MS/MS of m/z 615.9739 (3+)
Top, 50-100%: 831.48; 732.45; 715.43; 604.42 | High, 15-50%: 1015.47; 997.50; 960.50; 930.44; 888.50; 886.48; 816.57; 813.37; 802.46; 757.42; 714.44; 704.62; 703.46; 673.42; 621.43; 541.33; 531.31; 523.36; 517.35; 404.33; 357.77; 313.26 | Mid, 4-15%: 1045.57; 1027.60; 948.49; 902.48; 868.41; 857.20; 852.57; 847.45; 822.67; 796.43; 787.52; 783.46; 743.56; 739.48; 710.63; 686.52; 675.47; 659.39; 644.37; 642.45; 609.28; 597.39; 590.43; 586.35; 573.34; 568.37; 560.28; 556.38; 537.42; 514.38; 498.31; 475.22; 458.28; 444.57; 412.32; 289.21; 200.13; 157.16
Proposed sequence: no reliable match

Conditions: The sample: run type: fraction series; organism: Candidatus Nanohaloarchaeum antarcticus with Halorubrum lacusprofundi (enrichment co-culture); material: cells (whole cell protein extract); extract: SDS-PAGE gel slice, in-gel trypsin digest; fraction: gel slice below 52 kDa. The proteins were cleaved with trypsin. MS instrument: Orbitrap Fusion Lumos. Fragment tolerance: 0.5 m/z.